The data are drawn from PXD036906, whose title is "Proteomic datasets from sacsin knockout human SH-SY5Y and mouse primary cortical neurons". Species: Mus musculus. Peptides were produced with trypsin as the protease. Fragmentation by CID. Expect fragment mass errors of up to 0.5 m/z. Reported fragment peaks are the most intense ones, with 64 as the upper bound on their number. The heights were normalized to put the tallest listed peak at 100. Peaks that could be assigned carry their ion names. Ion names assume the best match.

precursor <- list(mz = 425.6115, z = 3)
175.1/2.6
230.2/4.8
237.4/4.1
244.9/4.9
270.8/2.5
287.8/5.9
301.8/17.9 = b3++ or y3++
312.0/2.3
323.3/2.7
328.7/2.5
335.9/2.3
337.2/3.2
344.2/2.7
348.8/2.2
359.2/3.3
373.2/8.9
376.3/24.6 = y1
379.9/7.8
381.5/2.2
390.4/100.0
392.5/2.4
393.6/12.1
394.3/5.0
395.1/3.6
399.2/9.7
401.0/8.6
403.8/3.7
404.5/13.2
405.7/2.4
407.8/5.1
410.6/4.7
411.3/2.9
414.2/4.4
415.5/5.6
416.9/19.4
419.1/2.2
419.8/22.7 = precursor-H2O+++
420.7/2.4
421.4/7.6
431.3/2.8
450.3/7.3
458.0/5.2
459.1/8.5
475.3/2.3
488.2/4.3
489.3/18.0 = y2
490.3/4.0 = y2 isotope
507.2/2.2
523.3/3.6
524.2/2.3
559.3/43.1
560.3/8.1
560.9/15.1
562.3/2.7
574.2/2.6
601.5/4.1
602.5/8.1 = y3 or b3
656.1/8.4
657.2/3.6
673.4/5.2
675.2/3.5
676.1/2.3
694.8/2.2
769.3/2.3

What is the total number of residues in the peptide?
7 amino acid residues.

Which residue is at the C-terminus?
Lysine [K].

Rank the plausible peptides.
[TMT6plex]-RSEALLK[TMT6plex]
Reliability: 0.90

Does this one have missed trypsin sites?
1 missed: after R1.